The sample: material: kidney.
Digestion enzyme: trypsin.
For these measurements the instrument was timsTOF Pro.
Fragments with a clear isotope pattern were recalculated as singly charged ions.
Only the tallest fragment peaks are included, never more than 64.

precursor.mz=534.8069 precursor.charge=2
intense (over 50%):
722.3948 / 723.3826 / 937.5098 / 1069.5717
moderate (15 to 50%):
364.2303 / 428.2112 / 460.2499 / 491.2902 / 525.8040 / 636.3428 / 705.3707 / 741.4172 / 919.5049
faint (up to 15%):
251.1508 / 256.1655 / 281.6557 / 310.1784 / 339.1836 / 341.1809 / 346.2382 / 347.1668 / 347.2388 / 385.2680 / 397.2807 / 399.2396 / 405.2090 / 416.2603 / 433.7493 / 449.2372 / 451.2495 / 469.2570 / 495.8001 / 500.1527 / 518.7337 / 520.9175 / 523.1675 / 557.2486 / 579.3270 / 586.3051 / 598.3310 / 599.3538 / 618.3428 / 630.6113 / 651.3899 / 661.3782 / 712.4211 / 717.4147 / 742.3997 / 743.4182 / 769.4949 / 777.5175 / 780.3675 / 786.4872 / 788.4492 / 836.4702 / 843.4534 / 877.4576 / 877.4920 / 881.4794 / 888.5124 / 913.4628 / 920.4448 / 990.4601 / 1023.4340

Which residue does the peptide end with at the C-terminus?
Leucine or isoleucine, L/I.

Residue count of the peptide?
9 amino acid residues.

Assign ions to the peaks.
ion	m/z
y2	346.2382
y6	705.3707
b2	251.1508
b3	364.2303
b5	579.3270
b6	636.3428
b7	723.3826
b8	937.5098
b8^2	469.2570
b5-NH3^2	281.6557
b6-H2O	618.3428
b8-H2O	919.5049
b8-H2O^2	460.2499
precursor-H2O^2	525.8040

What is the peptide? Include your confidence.
HLLQSGSK(hib)L (90%)

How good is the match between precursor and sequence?
Error in ppm: +1.6 (calculated m/z 534.8060).

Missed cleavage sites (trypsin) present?
The peptide contains none.

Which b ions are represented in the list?
b2, b3, b5, b6, b7 and b8.

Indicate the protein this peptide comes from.
Acyl-coenzyme A amino acid N-acyltransferase 1 (Acnat1, A2AKK5), residues 408 to 416; number of other genes with the same peptide: 1.